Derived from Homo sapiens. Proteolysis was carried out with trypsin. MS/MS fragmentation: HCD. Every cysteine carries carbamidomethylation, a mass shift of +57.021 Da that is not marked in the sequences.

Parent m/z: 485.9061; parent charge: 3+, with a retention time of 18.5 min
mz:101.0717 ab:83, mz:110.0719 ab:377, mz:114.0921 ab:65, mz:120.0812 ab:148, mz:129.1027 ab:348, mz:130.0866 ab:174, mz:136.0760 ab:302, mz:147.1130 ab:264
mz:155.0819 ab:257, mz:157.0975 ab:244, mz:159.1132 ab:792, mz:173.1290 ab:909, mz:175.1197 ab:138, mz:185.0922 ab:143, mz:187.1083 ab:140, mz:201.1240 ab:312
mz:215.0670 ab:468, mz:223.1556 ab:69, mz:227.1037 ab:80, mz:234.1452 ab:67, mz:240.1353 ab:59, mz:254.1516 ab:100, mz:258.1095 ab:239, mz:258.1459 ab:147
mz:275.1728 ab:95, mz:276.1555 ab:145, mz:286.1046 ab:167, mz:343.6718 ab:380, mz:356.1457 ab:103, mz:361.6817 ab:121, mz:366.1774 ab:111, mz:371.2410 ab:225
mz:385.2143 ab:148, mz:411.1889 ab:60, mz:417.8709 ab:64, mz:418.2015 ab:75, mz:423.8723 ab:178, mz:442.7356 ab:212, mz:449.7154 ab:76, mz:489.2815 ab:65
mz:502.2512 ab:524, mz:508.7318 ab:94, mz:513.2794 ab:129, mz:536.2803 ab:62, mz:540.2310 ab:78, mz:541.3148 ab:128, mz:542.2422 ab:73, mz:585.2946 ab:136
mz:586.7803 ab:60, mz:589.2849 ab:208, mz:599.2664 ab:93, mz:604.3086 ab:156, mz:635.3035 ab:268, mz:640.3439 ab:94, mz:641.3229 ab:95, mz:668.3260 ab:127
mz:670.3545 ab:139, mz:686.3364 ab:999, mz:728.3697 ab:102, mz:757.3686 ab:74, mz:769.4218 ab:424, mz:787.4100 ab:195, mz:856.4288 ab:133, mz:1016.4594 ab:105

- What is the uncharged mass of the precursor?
  1454.696 Da, where the mass equals 3 times (m/z − 1.00728).

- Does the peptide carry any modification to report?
  No, none to report.

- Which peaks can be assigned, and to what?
  * 101.0717 = immonium Q
* 110.0719 = immonium H
* 129.1027 = y1-H2O+
* 130.0866 = y1-NH3+
* 147.1130 = y1+
* 159.1132 = a2+
* 187.1083 = b2+
* 254.1516 = VPG internal
* 258.1459 = y2-NH3+
* 275.1728 = y2+
* 423.8723 = y12+++
* 508.7318 = y9++
* 513.2794 = y4+
* 542.2422 = PGVCGA internal
* 586.7803 = y11++
* 635.3035 = y12++
* 728.3697 = y6+
* 856.4288 = y8+
* 1016.4594 = y9+

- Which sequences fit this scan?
  SVPGVCGASQTHQK
ID confidence: 99%